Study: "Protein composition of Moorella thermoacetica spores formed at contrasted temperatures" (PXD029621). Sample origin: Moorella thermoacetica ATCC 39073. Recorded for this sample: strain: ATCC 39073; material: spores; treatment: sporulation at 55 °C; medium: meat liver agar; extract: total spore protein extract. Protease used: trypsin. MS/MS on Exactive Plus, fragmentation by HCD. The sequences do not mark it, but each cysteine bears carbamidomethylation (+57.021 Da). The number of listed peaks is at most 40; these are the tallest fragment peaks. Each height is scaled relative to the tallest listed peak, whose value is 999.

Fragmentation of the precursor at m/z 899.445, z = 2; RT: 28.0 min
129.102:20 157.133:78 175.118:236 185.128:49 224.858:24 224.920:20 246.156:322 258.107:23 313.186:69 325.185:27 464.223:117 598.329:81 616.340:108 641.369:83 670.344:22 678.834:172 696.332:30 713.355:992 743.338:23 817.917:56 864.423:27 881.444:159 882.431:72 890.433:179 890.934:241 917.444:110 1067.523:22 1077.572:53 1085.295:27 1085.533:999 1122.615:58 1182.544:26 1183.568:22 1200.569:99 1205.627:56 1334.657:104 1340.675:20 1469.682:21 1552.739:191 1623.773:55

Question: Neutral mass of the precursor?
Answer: 1796.875 Da [(m/z − 1.00728) × 2].

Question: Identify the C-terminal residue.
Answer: Arginine, R.

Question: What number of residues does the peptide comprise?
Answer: Length: 15 residues.

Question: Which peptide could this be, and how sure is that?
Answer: AIQERDPAPVQEW(+31.99)AR (confidence 90%)

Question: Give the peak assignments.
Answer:
mz,ion
157.133,a2
175.118,y1
185.128,b2
246.156,y2
258.107,QE internal
313.186,b3
325.185,PVQ internal
464.223,y3
598.329,b5
678.834,y11 2+
696.332,b6-NH3
713.355,b6
743.338,PVQEW(+31.99)A internal
864.423,b8-NH3
881.444,b8
890.433,precursor-H2O 2+
890.934,precursor-NH3 2+
917.444,y7
1067.523,y9-H2O
1077.572,b10
1085.533,y9
1182.544,y10-H2O
1200.569,y10
1205.627,b11
1334.657,b12
1552.739,b13
1623.773,b14

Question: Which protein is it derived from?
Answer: 5-methyltetrahydrofolate:corrinoid/iron-sulfur protein co-methyltransferase (acsE, Q46389), residues 18 to 32.

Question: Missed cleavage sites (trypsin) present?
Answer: 1, C-terminal to R5.

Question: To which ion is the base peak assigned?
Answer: The ion y9 gives the peak at m/z 1085.533; it corresponds to the last 9 residues (PAPVQEWAR), charge 1+.

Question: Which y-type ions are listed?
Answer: y1, y2, y3, y7, y9, y10 and y11.